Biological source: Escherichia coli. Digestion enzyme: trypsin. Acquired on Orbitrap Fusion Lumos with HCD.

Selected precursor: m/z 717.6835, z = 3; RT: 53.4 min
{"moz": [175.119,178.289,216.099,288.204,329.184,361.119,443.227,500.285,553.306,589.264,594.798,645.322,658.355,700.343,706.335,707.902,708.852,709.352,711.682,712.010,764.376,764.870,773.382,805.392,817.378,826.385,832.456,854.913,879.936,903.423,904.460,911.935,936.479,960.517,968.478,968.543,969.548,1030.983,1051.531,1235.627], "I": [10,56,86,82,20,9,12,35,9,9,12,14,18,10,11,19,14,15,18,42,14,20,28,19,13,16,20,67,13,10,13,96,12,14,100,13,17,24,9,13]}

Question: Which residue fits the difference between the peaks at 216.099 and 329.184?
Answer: Measured gap 113.085 versus residue mass 113.084: a match to leucine or isoleucine (L/I).

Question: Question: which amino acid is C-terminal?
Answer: R, that is, arginine.

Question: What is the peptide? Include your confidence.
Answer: TNLNYQQTHFVM[Oxidation]SAPDIR
Chance of being right: 99%

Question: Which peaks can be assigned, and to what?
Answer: y16^2 at 968.48, y15^2 at 911.94, b2 at 216.10, y2 at 288.20, y14^2 at 854.91, precursor-NH3^3 at 712.01, y4 at 500.29, y13^2 at 773.38, b3 at 329.18, y13-NH3^2 at 764.87, y7 at 805.39, precursor-H2O^3 at 711.68, y6 at 658.36, b14^2 at 826.39, y12^2 at 709.35, y13-H2O^2 at 764.38, y11^2 at 645.32, b14-H2O^2 at 817.38, y8 at 904.46, y15-CH4SO^2 at 879.94, y16-CH4SO^2 at 936.48, y10^2 at 594.80, b4 at 443.23, y12-H2O^2 at 700.34, y1 at 175.12, y15-NH3^2 at 903.42, y9 at 1051.53, b5-NH3 at 589.26

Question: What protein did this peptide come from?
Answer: Probable GTP-binding protein EngB (engB, Q8X8H0), residues 2 to 19.

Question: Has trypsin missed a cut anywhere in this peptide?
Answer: Zero missed sites.

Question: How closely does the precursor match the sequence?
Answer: The theoretical value, m/z 717.6811, yields a relative error of +3.3 ppm.

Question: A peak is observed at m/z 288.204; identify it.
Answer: That's y2 at m/z 288.204, in other words the last 2 residues (IR), charge 1+.